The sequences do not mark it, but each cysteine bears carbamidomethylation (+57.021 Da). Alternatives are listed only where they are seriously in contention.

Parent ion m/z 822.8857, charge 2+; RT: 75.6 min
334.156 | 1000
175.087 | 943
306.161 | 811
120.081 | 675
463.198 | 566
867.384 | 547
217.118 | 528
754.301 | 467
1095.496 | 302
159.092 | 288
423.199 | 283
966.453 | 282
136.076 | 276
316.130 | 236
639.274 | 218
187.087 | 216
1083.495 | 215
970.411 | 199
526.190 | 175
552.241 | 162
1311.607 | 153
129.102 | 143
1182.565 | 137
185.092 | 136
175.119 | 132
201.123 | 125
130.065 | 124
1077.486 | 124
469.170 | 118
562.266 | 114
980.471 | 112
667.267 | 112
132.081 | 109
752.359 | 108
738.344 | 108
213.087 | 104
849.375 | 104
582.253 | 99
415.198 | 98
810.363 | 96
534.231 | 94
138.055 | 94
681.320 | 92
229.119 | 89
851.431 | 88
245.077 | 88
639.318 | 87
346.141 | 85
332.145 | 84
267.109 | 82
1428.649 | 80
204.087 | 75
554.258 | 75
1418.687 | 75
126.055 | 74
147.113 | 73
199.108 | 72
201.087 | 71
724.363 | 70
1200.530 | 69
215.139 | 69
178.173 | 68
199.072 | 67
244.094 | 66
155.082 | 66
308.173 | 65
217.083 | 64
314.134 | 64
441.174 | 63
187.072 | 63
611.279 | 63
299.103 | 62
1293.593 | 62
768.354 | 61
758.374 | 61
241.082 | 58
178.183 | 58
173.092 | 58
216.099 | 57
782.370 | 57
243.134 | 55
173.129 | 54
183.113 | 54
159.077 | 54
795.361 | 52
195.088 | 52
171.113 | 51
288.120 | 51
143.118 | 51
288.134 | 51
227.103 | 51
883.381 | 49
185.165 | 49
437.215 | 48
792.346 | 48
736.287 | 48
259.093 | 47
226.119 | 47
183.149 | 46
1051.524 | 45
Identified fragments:
217.118,y2 +PT
332.145,y3 +D
768.354,y7
883.381,y8 +D
970.411,y9 +S
1083.495,y10 +I
1182.565,y11 +V
1311.607,y12 +E
334.156,b2 +FW
463.198,b3 +E
562.266,b4 +V
1200.530,b10
1428.649,b12 +ID
199.108,y2-H2O
314.134,y3-H2O
1293.593,y12-H2O
306.161,a2
308.173,int(HGI)
415.198,int(WEV)
423.199,int(HGID)
437.215,int(EHGI)
469.170,int(SDEH)
120.081,immonium F
159.092,immonium W
Top candidate: FWEVISDEHGIDPT
P(correct): 0.99
Modifications: none
Chemical formula: C75H105N17O25
Neutral mass: 1643.757 Da
Cleavage: one end was not made by the enzyme

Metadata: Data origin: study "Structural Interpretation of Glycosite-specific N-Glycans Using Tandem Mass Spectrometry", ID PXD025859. Sample conditions: organism: Mus musculus; material: brain; treatment: sialidase. Protease: trypsin. These are HCD spectra acquired on Orbitrap Fusion Lumos.